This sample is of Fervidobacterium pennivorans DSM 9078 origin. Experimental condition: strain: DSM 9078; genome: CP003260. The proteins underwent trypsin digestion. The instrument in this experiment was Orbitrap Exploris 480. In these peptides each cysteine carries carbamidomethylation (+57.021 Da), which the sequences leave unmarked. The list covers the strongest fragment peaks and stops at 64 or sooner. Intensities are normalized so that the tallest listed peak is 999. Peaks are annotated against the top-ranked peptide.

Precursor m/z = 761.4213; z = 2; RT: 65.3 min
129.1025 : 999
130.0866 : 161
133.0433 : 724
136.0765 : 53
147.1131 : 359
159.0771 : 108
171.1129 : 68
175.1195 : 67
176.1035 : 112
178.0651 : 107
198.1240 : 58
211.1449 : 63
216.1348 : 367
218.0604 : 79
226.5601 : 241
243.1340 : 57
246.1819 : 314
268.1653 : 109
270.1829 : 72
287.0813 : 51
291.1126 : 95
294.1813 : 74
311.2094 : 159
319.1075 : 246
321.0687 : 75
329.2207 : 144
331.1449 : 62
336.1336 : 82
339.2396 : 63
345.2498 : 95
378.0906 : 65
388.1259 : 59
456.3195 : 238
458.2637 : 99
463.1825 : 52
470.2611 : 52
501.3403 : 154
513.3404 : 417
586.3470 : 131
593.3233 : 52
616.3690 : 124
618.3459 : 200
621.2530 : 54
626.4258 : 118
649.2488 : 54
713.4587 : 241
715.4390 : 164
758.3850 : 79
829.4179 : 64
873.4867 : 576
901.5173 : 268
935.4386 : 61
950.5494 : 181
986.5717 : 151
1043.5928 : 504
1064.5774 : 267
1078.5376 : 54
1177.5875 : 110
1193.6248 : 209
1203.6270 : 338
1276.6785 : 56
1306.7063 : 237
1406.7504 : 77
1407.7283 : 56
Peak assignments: 147.1131: y1, 246.1819: y2, 345.2498: y3, 501.3403: y5, 616.3690: y6, 715.4390: y7, 901.5173: y8, 1064.5774: y9, 1193.6248: y10, 1306.7063: y11, 216.1348: b2, 329.2207: b3, 458.2637: b4, 1078.5376: b9, 1177.5875: b10, 129.1025: y1-18, 130.0866: y1-17, 198.1240: b2-18, 311.2094: b3-18, 136.0765: Y immonium
Possible sequences:
1) SKLEYWVDGVVVK (confident)
Modified residues: none
Elemental formula: C72H112N16O20
Theoretical neutral mass: 1520.8239 Da
Intensity explained: 41%
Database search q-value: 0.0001
Species: Fervidobacterium pennivorans
Measured neutral mass: 1520.828 Da
Order taken from the database: S1-K2
Likely co-fragmented peptide: TGCCGLCSLGPLVK (2+), giving 159.0771: b2, 319.1075: b3, 456.3195: y4, 513.3404: y5, 626.4258: y6, 649.2488: b6, 713.4587: y7, 873.4867: y8, 986.5717: y9, 1043.5928: y10, 1203.6270: y11